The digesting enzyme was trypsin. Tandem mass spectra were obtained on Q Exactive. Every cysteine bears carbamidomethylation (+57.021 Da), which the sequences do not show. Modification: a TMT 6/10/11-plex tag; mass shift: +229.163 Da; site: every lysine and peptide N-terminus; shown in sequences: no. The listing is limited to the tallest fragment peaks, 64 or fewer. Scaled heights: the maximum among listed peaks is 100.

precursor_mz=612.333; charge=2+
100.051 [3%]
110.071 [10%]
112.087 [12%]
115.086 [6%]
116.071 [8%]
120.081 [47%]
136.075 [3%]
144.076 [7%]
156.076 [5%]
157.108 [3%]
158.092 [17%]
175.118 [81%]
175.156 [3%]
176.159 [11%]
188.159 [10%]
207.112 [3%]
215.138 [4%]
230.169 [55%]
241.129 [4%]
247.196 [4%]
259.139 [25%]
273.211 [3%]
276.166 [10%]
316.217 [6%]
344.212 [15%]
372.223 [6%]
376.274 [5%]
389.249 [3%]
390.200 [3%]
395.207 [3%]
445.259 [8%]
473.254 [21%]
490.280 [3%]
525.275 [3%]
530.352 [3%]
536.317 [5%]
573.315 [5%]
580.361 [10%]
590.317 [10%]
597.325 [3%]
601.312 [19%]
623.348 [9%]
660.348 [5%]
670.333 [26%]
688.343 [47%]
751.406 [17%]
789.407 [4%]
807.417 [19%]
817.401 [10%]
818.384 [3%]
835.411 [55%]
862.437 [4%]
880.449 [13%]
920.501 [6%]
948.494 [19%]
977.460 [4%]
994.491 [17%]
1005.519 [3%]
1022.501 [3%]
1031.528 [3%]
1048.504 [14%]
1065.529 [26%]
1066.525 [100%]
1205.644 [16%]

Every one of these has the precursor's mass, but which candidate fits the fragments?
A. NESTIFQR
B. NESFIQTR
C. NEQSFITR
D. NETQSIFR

C, that is, NEQSFITR.

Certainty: firm, 99%
Ion assignments:
112.087	immonium R-NH3
120.081	immonium F
157.108	y1-H2O+
158.092	y1-NH3+
175.118	y1+
215.138	internal IT
230.169	cleaved tag
259.139	y2-NH3+
276.166	y2+
316.217	a1+
344.212	b1+
372.223	y3-NH3+
389.249	y3+
445.259	a2+
473.254	b2+
536.317	y4+
573.315	a3+
601.312	b3+
623.348	y5+
660.348	a4+
670.333	b4-H2O+
688.343	b4+
751.406	y6+
807.417	a5+
817.401	b5-H2O+
818.384	b5-NH3+
835.411	b5+
862.437	y7-H2O+
880.449	y7+
920.501	a6+
948.494	b6+
1031.528	b7-H2O+